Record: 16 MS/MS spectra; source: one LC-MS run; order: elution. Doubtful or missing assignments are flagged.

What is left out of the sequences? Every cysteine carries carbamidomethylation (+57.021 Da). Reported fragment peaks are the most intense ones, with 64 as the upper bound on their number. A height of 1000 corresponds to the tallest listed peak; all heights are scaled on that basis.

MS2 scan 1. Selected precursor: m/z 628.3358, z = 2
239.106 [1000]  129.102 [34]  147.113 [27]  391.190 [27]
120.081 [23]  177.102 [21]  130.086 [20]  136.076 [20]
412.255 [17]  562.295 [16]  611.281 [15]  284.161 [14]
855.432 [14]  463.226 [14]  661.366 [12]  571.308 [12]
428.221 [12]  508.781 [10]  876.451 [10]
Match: TTVVHNATDGIK
Confidence: 60%
Interpreted peaks: 129.102: y1-H2O | 147.113: y1 | 130.086: y1-NH3 | 284.161: b3-H2O | 855.432: y8 | 428.221: y8 2+

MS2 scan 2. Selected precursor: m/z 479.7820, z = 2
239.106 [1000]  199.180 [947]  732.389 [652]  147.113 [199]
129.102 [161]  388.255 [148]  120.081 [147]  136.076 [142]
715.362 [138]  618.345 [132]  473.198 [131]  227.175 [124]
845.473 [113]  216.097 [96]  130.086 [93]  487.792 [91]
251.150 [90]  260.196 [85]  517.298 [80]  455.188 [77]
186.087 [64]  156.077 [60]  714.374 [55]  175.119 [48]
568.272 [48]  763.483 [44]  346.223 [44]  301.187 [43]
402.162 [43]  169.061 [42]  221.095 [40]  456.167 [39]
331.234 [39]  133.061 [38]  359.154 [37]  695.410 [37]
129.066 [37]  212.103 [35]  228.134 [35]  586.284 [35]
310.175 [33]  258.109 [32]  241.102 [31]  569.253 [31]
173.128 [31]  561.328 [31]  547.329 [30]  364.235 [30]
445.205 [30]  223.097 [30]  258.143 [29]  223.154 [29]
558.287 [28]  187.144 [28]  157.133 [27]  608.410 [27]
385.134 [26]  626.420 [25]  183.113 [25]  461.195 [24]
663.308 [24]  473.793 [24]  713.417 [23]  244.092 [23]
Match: LINTEGAIK
Confidence: 99%
Mods: none
Intensity explained: 53%
Cleavages seen: 8 of 8
Source protein: Cyclin-dependent kinase 2 (CDK2, P24941)
Interpreted peaks: 199.180: a2 | 732.389: y7 | 147.113: y1 | 129.102: y1-H2O | 388.255: y4 | 715.362: y7-NH3 | 618.345: y6 | 227.175: b2 | 845.473: y8 | 216.097: internal NT | 130.086: y1-NH3 | 260.196: y2 | 517.298: y5 | 714.374: y7-H2O | 402.162: internal NTEG | 331.234: y3 | 359.154: internal TEGA | 129.066: internal GA | 228.134: internal IN | 258.109: internal EGA

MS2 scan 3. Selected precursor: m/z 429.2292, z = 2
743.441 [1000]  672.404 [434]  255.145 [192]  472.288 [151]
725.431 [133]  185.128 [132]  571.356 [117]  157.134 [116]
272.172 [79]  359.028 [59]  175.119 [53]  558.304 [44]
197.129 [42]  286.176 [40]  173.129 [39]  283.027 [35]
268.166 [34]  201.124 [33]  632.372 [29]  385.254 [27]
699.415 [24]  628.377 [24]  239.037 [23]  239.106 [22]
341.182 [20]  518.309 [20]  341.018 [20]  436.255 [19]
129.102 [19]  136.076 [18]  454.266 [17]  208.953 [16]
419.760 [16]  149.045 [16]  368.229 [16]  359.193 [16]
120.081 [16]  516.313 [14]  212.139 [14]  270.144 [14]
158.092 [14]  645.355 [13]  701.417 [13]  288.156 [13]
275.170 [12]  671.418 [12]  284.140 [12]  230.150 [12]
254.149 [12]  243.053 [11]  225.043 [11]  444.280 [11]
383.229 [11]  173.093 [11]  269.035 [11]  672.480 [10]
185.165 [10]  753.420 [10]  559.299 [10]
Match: none found

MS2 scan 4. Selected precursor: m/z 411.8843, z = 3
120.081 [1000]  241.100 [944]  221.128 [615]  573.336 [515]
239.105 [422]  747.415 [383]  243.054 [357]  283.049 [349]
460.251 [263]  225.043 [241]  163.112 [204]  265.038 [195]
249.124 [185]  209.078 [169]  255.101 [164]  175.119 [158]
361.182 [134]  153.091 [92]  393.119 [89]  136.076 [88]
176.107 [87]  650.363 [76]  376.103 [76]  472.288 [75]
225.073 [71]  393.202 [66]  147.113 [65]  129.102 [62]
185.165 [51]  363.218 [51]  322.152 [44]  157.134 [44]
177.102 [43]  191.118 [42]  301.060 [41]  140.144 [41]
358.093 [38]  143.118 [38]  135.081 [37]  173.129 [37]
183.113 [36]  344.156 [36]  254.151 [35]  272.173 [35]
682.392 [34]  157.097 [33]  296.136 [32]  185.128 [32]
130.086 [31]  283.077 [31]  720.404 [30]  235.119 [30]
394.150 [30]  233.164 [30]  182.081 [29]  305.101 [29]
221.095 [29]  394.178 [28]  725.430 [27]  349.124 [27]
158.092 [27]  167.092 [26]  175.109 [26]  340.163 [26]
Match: FTTHPSQFLR
Confidence: 35%
Interpreted peaks: 120.081: F immonium | 221.128: a2 | 747.415: y6 | 249.124: b2 | 175.119: y1 | 650.363: y5 | 322.152: internal HPS | 158.092: y1-NH3 | 340.163: internal TTH

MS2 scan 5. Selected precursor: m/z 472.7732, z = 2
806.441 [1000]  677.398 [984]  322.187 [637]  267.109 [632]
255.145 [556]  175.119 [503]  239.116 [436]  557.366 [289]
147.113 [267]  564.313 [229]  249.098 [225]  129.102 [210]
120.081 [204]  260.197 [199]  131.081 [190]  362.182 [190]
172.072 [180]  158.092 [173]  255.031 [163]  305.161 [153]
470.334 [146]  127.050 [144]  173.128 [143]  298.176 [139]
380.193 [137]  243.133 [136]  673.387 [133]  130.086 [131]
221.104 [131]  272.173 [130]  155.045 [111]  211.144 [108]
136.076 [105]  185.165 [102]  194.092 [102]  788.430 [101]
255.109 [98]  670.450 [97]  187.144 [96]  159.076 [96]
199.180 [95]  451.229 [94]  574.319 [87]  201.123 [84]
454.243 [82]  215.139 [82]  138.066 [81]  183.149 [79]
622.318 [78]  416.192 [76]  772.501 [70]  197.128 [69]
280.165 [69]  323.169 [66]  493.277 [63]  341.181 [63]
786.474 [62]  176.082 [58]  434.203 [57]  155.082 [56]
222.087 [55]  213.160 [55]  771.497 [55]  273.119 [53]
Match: SALVQDLAK
Confidence: 75%
Alternative assignments: GTNEIVAIK - 5%
More than one sequence is compatible with the scan.
Interpreted peaks for the first candidate: 147.113: y1 | 129.102: y1-H2O | 131.081: a2 | 673.387: y6 | 130.086: y1-NH3 | 159.076: b2 | 574.319: y5 | 201.123: y2-NH3 | 786.474: y7

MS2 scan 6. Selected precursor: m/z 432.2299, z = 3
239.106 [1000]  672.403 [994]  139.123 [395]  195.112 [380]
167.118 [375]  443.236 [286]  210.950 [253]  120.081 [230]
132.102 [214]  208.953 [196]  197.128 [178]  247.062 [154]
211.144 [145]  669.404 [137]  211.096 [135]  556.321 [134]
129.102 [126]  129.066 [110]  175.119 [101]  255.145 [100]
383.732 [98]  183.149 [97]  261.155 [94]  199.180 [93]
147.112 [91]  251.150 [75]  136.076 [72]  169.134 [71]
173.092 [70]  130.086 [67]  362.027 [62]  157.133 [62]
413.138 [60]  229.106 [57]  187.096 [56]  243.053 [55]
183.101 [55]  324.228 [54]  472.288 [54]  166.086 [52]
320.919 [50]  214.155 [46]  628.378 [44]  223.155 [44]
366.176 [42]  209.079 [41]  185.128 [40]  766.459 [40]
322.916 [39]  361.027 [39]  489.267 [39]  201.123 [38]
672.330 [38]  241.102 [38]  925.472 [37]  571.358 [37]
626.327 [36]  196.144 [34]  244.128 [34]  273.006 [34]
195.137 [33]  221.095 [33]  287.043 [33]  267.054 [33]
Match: GAQLADLHLDNK
Confidence: 75%
Interpreted peaks: 129.102: y1-H2O | 129.066: b2 | 261.155: y2 | 147.112: y1 | 130.086: y1-NH3 | 489.267: y4 | 925.472: y8 | 626.327: y5 | 244.128: y2-NH3

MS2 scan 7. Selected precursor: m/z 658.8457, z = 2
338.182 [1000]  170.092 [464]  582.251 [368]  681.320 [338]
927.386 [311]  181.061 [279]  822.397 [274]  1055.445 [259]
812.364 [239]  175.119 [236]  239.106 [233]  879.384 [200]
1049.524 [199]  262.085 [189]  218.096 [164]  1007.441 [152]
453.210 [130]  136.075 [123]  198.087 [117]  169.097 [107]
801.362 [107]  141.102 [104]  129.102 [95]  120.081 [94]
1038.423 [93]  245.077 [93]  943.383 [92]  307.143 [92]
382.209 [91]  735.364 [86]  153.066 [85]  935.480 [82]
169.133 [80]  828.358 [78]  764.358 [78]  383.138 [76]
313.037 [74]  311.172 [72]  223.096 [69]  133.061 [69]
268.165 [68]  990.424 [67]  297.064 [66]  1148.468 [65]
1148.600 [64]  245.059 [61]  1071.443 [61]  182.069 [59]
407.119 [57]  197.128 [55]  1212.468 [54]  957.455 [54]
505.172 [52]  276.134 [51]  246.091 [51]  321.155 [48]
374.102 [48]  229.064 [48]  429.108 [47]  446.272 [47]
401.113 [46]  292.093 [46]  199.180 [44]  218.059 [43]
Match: APVNISSSDLTGR
Confidence: 99%
Mods: none
Intensity explained: 16%
Cleavages seen: 7 of 12
Source protein: Casein kinase I isoform delta (CSNK1D, P48730)
Interpreted peaks: 822.397: y8 | 175.119: y1 | 1049.524: y10 | 169.097: b2 | 141.102: a2 | 382.209: b4 | 735.364: y7 | 935.480: y9 | 268.165: b3 | 1148.600: y11 | 446.272: y4

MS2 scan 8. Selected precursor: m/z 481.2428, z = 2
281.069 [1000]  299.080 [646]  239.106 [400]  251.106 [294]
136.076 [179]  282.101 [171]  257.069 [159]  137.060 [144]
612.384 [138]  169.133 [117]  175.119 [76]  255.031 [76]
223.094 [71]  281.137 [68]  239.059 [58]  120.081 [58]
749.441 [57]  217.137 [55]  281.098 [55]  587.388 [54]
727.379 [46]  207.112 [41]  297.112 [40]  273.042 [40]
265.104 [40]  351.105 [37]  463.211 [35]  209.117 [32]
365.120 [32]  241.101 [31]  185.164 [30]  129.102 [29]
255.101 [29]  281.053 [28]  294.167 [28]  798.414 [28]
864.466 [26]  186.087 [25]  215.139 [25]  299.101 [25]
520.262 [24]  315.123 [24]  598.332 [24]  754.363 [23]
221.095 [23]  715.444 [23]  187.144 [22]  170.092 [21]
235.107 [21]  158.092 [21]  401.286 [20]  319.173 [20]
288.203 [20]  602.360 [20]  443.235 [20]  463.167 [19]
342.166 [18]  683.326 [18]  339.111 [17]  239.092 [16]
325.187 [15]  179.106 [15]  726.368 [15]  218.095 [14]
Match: YAEYFLR
Confidence: 70%
Interpreted peaks: 136.076: Y immonium | 175.119: y1 | 120.081: F immonium | 727.379: y5 | 207.112: a2 | 798.414: y6 | 598.332: y4 | 235.107: b2 | 158.092: y1-NH3 | 288.203: y2

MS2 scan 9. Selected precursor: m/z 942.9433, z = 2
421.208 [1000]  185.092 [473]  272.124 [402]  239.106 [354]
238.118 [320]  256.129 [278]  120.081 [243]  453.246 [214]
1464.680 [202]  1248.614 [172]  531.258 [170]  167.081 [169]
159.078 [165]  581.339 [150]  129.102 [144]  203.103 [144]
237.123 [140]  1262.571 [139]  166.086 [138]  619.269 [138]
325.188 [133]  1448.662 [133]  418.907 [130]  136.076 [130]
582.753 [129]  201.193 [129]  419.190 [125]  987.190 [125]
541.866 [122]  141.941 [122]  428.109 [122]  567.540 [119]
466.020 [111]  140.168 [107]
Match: TTSFAESCKPVQQPSAF
Confidence: 90%
Mods: only the fixed ones
Intensity explained: 65%
Cleavages seen: 5 of 16
Source protein: Glycogen synthase kinase-3 beta (GSK3B, P49841)
Interpreted peaks: 421.208: y4 | 185.092: b2-H2O | 272.124: b3-H2O | 238.118: internal PSA-H2O | 256.129: internal PSA | 120.081: F immonium | 453.246: internal PVQQ | 1464.680: b13 | 1248.614: y11 | 531.258: y5-H2O | 159.078: internal SA | 203.103: b2 | 237.123: y2 | 166.086: y1 | 619.269: b6-H2O | 325.188: internal PVQ | 419.190: b4-H2O

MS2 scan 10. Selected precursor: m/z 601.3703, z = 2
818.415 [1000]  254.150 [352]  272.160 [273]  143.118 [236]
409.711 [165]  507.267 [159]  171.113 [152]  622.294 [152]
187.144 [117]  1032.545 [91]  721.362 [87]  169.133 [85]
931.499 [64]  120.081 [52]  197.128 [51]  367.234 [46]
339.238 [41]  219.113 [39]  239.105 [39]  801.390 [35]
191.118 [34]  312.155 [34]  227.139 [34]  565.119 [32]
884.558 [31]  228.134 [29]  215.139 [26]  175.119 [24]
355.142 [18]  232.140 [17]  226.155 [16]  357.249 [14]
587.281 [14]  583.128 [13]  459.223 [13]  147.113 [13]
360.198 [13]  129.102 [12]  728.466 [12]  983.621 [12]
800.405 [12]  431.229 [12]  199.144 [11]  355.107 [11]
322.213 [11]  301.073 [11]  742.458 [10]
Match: FAVGVQQVLLK
Confidence: 60%
Interpreted peaks: 120.081: F immonium | 219.113: b2 | 191.118: a2 | 884.558: y8 | 147.113: y1 | 129.102: y1-H2O | 728.466: y6 | 983.621: y9

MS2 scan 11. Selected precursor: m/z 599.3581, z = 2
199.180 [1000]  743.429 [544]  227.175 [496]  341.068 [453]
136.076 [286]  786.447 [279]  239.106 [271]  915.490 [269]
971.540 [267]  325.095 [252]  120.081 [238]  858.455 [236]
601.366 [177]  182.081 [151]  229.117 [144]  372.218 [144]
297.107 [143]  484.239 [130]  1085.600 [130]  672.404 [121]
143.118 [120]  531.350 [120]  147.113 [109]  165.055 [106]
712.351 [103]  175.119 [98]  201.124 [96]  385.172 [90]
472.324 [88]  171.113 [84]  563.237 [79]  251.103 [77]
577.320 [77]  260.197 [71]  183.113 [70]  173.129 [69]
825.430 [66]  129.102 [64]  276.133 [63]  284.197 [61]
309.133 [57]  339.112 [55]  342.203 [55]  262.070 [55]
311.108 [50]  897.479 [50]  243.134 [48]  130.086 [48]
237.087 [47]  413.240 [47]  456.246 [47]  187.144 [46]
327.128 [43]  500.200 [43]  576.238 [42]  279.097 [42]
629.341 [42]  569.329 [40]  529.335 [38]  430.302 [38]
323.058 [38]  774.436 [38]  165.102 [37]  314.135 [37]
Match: LLLDPDTAVLK
Confidence: 99%
Mods: none
Intensity explained: 41%
Cleavages seen: 7 of 10
Source protein: Glycogen synthase kinase-3 beta (GSK3B, P49841)
Interpreted peaks: 199.180: a2 | 743.429: y7 | 227.175: b2 | 971.540: y9 | 858.455: y8 | 372.218: y7 2+ | 484.239: internal PDTAV | 531.350: y5 | 147.113: y1 | 385.172: internal PDTA | 260.197: y2 | 129.102: y1-H2O | 284.197: internal AVL | 342.203: internal LLD | 130.086: y1-NH3 | 430.302: y4 | 314.135: internal PDT

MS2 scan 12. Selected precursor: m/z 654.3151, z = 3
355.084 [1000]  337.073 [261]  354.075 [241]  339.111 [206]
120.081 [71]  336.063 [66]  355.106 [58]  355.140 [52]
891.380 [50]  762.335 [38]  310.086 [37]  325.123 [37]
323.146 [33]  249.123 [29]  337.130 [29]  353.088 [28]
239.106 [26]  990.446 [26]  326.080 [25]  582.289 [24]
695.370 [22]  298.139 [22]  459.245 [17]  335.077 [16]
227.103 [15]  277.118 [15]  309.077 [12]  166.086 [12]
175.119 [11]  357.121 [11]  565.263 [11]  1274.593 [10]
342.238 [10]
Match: FEPEALGNLVEGMDFHR
Confidence: 90%
Mods: none
Intensity explained: 11%
Cleavages seen: 7 of 16
Interpreted peaks: 120.081: F immonium | 891.380: y7 | 762.335: y6 | 249.123: a2 | 990.446: y8 | 459.245: y3 | 277.118: b2 | 175.119: y1 | 1274.593: y11

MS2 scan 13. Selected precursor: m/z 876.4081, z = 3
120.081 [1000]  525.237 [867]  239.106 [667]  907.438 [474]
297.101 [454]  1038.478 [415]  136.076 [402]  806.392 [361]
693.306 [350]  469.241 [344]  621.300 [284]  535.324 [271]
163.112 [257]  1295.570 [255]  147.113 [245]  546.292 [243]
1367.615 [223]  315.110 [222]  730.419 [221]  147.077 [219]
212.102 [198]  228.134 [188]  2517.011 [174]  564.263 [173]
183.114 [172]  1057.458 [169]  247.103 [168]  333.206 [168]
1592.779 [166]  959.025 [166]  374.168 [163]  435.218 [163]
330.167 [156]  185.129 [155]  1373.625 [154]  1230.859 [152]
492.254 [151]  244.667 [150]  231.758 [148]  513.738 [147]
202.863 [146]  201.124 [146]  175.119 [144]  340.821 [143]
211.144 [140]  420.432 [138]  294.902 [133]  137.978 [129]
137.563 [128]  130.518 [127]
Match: GSQTIDESLSELAEQMTIEENSSK picked at isotope +1
Confidence: 90%
Mods: none
Intensity explained: 25%
Cleavages seen: 9 of 23
Source protein: Cyclin-dependent kinase 17 (CDK17, Q00537)
Interpreted peaks: 907.438: y8 | 1038.478: y9 | 806.392: y7 | 693.306: y6 | 469.241: b5-H2O | 1295.570: y11 | 147.113: y1 | 564.263: y5 | 374.168: b4 | 435.218: y4 | 330.167: internal TID

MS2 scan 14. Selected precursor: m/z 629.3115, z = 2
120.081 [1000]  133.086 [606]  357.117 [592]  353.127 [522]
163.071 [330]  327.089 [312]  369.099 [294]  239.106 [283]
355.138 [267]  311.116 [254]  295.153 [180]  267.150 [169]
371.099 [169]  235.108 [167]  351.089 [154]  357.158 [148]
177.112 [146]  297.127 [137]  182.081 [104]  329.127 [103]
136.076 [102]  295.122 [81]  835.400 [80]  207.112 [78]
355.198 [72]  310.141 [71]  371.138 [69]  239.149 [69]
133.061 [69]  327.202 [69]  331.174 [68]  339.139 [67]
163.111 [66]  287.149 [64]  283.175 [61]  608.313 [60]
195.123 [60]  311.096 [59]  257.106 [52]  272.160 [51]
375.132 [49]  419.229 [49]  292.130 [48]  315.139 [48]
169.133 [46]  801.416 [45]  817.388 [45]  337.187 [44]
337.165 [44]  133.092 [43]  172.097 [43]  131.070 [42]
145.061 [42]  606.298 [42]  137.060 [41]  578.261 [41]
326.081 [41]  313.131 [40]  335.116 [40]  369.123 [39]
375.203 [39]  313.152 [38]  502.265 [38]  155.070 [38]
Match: FFEGPVTGIFSG
Confidence: 75%
Interpreted peaks: 120.081: F immonium | 163.071: y2 | 267.150: a2 | 835.400: b8 | 355.198: internal GPVT | 310.141: y3 | 272.160: internal TGI | 419.229: internal TGIF | 292.130: y3-H2O | 817.388: b8-H2O | 145.061: y2-H2O | 578.261: b5

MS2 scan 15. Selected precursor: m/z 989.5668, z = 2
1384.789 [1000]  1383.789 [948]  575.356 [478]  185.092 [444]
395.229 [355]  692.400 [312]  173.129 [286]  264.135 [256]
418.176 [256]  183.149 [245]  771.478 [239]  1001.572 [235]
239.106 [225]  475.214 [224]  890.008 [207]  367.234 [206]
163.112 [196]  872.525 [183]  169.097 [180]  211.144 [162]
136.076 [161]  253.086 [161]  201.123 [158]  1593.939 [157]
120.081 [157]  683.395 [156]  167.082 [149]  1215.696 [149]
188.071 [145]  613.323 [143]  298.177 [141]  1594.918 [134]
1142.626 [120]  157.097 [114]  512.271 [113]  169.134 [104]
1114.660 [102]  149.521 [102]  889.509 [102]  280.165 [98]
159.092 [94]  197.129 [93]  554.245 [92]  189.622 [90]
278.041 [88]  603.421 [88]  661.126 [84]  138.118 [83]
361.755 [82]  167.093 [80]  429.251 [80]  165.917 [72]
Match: SLPSPLPATLETPVPAFLK
Confidence: 99%
Mods: none
Intensity explained: 56%
Cleavages seen: 11 of 18
Source protein: Nestin (NES, P48681)
Interpreted peaks: 1384.789: y13 13C | 1383.789: y13 | 575.356: y5 | 395.229: internal LPSP | 692.400: b7 | 173.129: a2 | 771.478: y7 | 1001.572: y9 | 890.008: y17 2+ 13C | 872.525: y8 | 201.123: b2 | 1593.939: y15 | 120.081: F immonium | 683.395: y13-H2O 2+ | 1215.696: y11 | 613.323: internal PATLET | 298.177: b3 | 512.271: internal PATLE | 1114.660: y10 | 889.509: y17 2+ | 280.165: b3-H2O | 429.251: internal PAFL

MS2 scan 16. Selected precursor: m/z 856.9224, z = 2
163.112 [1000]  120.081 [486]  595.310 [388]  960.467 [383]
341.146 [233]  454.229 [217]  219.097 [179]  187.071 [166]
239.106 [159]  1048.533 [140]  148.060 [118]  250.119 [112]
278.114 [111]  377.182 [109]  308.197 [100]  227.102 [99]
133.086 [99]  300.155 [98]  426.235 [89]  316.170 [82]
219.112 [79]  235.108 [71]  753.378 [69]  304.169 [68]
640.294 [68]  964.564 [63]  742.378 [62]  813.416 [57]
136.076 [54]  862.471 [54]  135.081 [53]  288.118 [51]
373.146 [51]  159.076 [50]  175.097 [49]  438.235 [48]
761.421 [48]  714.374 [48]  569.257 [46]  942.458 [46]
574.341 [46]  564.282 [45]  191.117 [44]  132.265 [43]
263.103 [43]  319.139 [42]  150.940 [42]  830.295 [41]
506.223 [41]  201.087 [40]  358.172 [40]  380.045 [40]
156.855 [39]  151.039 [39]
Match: DAIPENLPPLTADFAE
Confidence: 90%
Mods: none
Intensity explained: 44%
Cleavages seen: 6 of 15
Source protein: Albumin (ALB, P02769)
Interpreted peaks: 120.081: F immonium | 595.310: internal PPLTAD | 960.467: y9 | 341.146: internal PEN | 454.229: internal IPEN | 219.097: y2 | 187.071: b2 | 148.060: y1 | 308.197: internal LPP | 300.155: b3 | 753.378: b7 | 640.294: b6 | 288.118: internal TAD | 159.076: a2 | 942.458: y9-H2O | 201.087: y2-H2O

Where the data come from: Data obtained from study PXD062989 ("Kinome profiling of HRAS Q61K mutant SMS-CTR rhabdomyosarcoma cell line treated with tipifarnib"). The origin of the sample is Homo sapiens. Cell lysates (1 mg protein) enriched on multiplexed kinase inhibitor beads, eluted, reduced/alkylated, trypsin digested, C18 desalted; 120-min nanoLC gradient on 25 cm EASY-Spray C18, Orbitrap Exploris 480 DDA HCD. Recorded for this sample: strain: SMS-CTR; material: rhabdomyosarcoma cell line; genotype: HRAS Q61K mutant; extract: multiplexed kinase inhibitor bead enrichment. The peptides come from proteins digested with trypsin. Fragmentation was done with HCD.